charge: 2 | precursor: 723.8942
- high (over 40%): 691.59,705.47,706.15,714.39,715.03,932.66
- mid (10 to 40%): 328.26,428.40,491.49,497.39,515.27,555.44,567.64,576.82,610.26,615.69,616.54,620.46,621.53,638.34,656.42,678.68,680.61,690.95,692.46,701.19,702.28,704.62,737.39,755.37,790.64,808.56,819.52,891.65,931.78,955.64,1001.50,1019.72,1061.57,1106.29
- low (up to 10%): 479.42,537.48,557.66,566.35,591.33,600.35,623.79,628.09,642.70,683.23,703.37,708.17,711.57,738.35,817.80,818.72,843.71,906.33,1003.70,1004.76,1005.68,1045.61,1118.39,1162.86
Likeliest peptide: SINSILDYISTSK[Label:13C(6)] [confident]
Modified residues: a heavy SILAC label on K13
Error: +2.0 ppm
Bond coverage: 8 of 12
Protein match: COP9 signalosome complex subunit 2 (Cops2, P61202)
Protein positions: 111-123
Organism: Mus musculus
Peak identities:
428.40 → y(4)
497.39 → b(5)-H2O
515.27 → b(5)
600.35 → a(6)
623.79 → y(11)++
680.61 → y(12)++
704.62 → y(6)
715.03 → precursor-H2O++
819.52 → y(7)
906.33 → b(8)
932.66 → y(8)
1019.72 → b(9)
1045.61 → y(9)

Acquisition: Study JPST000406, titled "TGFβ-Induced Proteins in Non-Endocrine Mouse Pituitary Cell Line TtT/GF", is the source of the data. This sample is of Mus musculus origin. Sample conditions: strain: TtT/GF; material: cultured cells; silac mix: vehicle (light) and TGFβ (heavy); fraction: fraction 9. The proteins underwent trypsin digestion. The measurements were made on LTQ Orbitrap. Fragment masses are of low resolution, good to about 0.5 m/z.